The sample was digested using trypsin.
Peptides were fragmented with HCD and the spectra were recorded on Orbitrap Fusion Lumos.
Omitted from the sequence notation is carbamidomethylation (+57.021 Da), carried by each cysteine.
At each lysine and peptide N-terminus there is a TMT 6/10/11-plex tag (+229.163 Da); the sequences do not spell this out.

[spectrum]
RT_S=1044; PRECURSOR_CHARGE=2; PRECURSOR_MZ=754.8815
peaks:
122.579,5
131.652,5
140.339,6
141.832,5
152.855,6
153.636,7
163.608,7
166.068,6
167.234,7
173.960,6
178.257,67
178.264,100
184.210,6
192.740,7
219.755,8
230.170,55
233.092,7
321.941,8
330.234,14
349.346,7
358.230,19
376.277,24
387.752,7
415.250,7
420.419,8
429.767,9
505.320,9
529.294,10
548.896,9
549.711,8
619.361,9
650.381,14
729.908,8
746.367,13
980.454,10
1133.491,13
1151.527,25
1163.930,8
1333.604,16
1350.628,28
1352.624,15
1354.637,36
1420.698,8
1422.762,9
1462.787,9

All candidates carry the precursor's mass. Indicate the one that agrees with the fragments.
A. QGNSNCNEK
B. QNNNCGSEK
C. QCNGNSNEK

Selected: A, QGNSNCNEK.

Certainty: confident
What each peak is:
| m/z | ion |
|---|---|
| 376.277 | y1 +K |
| 505.320 | y2 +E |
| 619.361 | y3 +N |
| 980.454 | y6 +SNC |
| 1151.527 | y8 +GN |
| 358.230 | b1 +Q |
| 415.250 | b2 +G |
| 529.294 | b3 +N |
| 1133.491 | b8 |
| 330.234 | a1 |
| 746.367 | precursor-NH3^2 |
| 230.170 | tag ion |